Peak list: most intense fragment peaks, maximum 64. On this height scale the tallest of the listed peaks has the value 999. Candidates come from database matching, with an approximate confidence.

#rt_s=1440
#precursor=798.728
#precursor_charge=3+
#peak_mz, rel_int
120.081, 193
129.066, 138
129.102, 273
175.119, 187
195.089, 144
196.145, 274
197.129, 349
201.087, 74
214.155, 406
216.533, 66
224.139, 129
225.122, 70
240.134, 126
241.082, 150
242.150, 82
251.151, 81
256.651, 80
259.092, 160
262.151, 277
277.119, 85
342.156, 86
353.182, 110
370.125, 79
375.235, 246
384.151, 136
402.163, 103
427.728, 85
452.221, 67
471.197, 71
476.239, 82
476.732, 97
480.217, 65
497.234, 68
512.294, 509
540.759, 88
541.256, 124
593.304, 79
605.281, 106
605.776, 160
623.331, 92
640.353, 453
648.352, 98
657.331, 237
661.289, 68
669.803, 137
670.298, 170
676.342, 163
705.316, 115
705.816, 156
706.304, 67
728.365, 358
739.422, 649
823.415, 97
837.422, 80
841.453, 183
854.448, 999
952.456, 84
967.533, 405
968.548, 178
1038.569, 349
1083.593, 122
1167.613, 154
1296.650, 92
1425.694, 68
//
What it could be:
* QIEKGHFEEEEAIDVQHLSR [99%]
Elemental formula: C103H160N30O36; Monoisotopic mass: 2393.1612 Da; Matched intensity: 73%; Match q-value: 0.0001; Precursor neutral mass: 2393.162 Da; Specificity: one end was not made by the enzyme
What each peak is: 175.119 y1, 262.151 y2, 375.235 y3, 512.294 y4, 256.651 y4++, 640.353 y5, 739.422 y6, 854.448 y7, 427.728 y7++, 967.533 y8, 1038.569 y9, 1167.613 y10, 1296.650 y11, 1425.694 y12, 242.150 b2, 623.331 y5-NH3, 837.422 y7-NH3, 224.139 b2-H2O, 225.122 b2-NH3, 353.182 b3-H2O, 676.342 b6-NH3, 823.415 b7-NH3, 952.456 b8-NH3, 476.239 b8-H2O++, 476.732 b8-NH3++, 540.759 b9-H2O++, 541.256 b9-NH3++, 605.281 b10-H2O++, 605.776 b10-NH3++, 669.803 b11-H2O++, 670.298 b11-NH3++, 705.316 b12-H2O++, 705.816 b12-NH3++, 214.155 a2, 195.089 internal-GH, 201.087 internal-EA, 241.082 internal-EE-H2O, 251.151 internal-HL, 259.092 internal-EE, 277.119 internal-FE, 342.156 internal-GHF, 471.197 internal-GHFE, 480.217 internal-DVQH, 120.081 F immonium

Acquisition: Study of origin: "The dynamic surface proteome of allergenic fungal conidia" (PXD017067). Experimental condition: organism: Alternaria alternata; material: resting conidia. Protease: trypsin. Acquisition was done on Q Exactive.